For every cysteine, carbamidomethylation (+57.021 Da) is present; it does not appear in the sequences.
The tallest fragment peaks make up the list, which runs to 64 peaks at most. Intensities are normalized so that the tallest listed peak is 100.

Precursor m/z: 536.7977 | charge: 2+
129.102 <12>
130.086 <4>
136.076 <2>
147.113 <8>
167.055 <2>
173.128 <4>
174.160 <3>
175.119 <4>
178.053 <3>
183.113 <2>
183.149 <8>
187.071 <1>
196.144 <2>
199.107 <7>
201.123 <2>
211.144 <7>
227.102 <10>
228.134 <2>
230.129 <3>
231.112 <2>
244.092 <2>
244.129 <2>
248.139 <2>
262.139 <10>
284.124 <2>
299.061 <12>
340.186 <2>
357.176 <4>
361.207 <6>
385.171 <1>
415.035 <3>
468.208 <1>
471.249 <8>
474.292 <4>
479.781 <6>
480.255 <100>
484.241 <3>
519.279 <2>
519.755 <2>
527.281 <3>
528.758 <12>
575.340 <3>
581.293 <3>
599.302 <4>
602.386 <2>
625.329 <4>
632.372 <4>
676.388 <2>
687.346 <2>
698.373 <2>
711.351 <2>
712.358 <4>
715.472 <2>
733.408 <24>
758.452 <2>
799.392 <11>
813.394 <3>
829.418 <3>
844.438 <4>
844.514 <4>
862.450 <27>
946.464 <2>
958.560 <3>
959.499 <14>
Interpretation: LPEGTTIVDK
Conf.: 99%
Mods: none
Formula: C47H81N11O17
Calculated monoisotopic mass: 1071.5812 Da
Explained intensity: 68%
Backbone bonds with an ion: 9 of 9
Order not shown by the fragments: none
Marked peaks:
| m/z | ion |
|---|---|
| 129.102 | y1-H2O |
| 130.086 | y1-NH3 |
| 147.113 | y1 |
| 183.149 | a2 |
| 187.071 | internal EG |
| 199.107 | internal PE-CO |
| 211.144 | b2 |
| 227.102 | internal PE |
| 244.129 | y2-H2O |
| 262.139 | y2 |
| 284.124 | internal PEG |
| 340.186 | b3 |
| 361.207 | y3 |
| 385.171 | internal PEGT |
| 471.249 | y9-H2O++ |
| 474.292 | y4 |
| 480.255 | y9++ |
| 575.340 | y5 |
| 581.293 | b6-H2O |
| 599.302 | b6 |
| 676.388 | y6 |
| 733.408 | y7 |
| 844.438 | y8-H2O |
| 862.450 | y8 |
| 959.499 | y9 |
Probable co-eluting peptide: INEIKDLVK (2+), giving b2 228.134, b3 357.176, y5 602.386, y6 715.472, y7 844.514, y8 958.560

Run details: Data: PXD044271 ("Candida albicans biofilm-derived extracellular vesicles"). The sample material stems from Candida albicans. Biofilm EVs (20 µg protein) lysed in SDS with sonication, TCA precipitated, SP3 bead cleanup, DTT/IAA, Trypsin/Lys-C digestion; nanoLC (PepMap C18) coupled to Q Exactive, data-dependent MS/MS, Mascot search against Swiss-Prot Fungi. Experimental condition: strain: SC5314; material: biofilm-derived extracellular vesicles; medium: RPMI 1640 with HEPES; time: 48 h biofilm growth. Protease: trypsin. The mass spectrometer was Q Exactive HF.